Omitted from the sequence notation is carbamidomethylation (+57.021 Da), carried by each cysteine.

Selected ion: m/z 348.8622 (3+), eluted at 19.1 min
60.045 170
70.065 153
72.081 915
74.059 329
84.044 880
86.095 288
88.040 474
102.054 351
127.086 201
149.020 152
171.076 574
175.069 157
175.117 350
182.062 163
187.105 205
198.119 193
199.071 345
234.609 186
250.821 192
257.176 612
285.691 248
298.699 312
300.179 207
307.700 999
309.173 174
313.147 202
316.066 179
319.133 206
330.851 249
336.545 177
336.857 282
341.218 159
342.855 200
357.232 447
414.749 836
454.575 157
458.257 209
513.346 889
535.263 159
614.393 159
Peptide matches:
1. ESDVTPLKR (high)
Modified residues: none | Formula: C44H77N13O16 | Monoisotopic mass: 1043.5611 Da | Error: +3.5 ppm | Explained intensity: 63% | Protein: Alpha/beta hydrolase (mhpC, I3R2R5) | Observed mass: 1043.565 Da | Stretches of unproven order: E1-S2, P6-K8
Fragment matches:
60.045 170 imm(S)
70.065 153 imm(P)
72.081 915 imm(V)
74.059 329 imm(T)
84.044 880 imm(E-H2O)
86.095 288 imm(L/I)
88.040 474 imm(D)
102.054 351 a1
127.086 201 n/a
149.020 152 n/a
171.076 574 n/a
175.069 157 n/a
175.117 350 y1
182.062 163 n/a
187.105 205 n/a
198.119 193 n/a
199.071 345 b2-H2O
234.609 186 n/a
250.821 192 n/a
257.176 612 y4²⁺
285.691 248 n/a
298.699 312 n/a
300.179 207 n/a
307.700 999 y5²⁺
309.173 174 n/a
313.147 202 n/a
316.066 179 n/a
319.133 206 n/a
330.851 249 n/a
336.545 177 n/a
336.857 282 n/a
341.218 159 n/a
342.855 200 parent-H2O³⁺
357.232 447 y6²⁺
414.749 836 y7²⁺
454.575 157 n/a
458.257 209 n/a
513.346 889 y4
535.263 159 n/a
614.393 159 y5

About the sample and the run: The sample derives from Haloferax mediterranei ATCC 33500. Sample details: strain: R-4 (ATCC 33500); material: membrane fraction (detergent micelles); genotype: wild type; treatment: anaerobic with 50 mM nitrate (denitrifying); time: 6 days anaerobic incubation; medium: 20% salt water with 0.5% yeast extract; extract: Triton X-100 solubilised membrane proteins; method: reversed-phase peptide LC, positive ESI QTOF, Auto MS/MS. The proteins had been digested by trypsin. Fragmentation method: CID.